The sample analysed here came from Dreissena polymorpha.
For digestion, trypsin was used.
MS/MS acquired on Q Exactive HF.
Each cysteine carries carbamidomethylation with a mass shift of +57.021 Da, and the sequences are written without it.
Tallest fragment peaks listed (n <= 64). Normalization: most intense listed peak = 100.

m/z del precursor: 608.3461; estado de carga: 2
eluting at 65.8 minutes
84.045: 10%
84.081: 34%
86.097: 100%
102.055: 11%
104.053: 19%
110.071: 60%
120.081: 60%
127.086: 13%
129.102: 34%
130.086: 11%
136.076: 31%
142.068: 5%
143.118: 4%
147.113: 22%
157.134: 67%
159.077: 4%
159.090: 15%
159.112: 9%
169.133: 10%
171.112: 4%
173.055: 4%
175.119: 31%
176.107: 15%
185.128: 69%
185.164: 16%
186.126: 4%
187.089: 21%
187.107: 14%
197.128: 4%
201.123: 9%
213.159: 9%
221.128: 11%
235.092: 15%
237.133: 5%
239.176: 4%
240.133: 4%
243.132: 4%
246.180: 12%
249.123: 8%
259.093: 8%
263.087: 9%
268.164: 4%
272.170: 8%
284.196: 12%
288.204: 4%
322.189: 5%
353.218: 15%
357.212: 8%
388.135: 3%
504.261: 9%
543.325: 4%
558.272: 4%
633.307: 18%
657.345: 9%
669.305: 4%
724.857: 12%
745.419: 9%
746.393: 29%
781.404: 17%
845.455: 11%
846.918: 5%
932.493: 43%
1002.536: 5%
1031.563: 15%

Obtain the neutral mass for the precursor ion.
1214.678 Da [(m/z − 1.00728) × 2].

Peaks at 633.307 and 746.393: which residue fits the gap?
Subtraction gives 113.086, which matches the residue mass of leucine or isoleucine (L/I) (113.084).

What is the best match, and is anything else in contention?
- ALVSVIEEEVK, near certain, 99%

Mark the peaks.
imm. L/I	86.097
b2	185.128
a2	157.134
y8	932.493
y1-H2O	129.102
imm. K-NH3	84.081
y6	746.393
y1	147.113
y5	633.307
internal-LV-CO	185.164
b4-H2O	353.218
y9	1031.563
internal-VS	187.107
b3	284.196
y2	246.180
y7	845.455
imm. E	102.055
y1-NH3	130.086
imm. E-H2O	84.045
internal-LV	213.159
internal-VS-CO	159.112
y4	504.261
y3-H2O	357.212
internal-EE	259.093
internal-IE	243.132
internal-EEE	388.135

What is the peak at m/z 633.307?
m/z 633.307 represents y5, namely the last 5 residues (EEEVK), charge 1+.

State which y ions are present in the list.
y1, y2, y4, y5, y6, y7, y8 and y9.